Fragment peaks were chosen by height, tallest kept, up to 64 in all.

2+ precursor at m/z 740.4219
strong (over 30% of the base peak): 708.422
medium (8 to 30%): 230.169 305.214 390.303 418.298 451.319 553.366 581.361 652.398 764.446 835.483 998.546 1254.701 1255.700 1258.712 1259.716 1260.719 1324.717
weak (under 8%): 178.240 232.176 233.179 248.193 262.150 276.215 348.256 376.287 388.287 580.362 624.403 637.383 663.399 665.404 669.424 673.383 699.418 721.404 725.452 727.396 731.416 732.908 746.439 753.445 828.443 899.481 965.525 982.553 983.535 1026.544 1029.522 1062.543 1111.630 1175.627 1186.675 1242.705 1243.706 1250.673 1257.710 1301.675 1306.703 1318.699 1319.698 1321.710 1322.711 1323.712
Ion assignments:
451.319,y1
580.362,y2
727.396,y3
828.443,y4
899.481,y5
1062.543,y6
418.298,b1
581.361,b2
652.398,b3
753.445,b4
1029.522,b6
663.399,y3-CH4SO
764.446,y4-CH4SO
835.483,y5-CH4SO
998.546,y6-CH4SO
965.525,b6-CH4SO
390.303,a1
553.366,a2
624.403,a3
725.452,a4
708.422,precursor-CH4SO++
731.416,precursor-H2O++
305.214,tag ion
Candidate: [TMTpro]-LYATM[Oxidation]EK[TMTpro], probability 0.99
Modifications: a TMTpro tag on the N-terminus, oxidation on M5 and a TMTpro tag on K7; Elemental formula: C54[13C]14H112N10[15N]4O19S; Precursor error: -0.5 ppm; Intensity explained: 57%; Order not shown by the fragments: none

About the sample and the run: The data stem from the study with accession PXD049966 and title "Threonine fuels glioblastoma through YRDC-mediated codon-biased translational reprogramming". The sample was taken from Homo sapiens. Sample details: strain: GSC456; material: glioblastoma stem cells; health: glioblastoma; fraction: 04. The protease here was trypsin. Fragmentation: HCD; instrument: Orbitrap Fusion Lumos.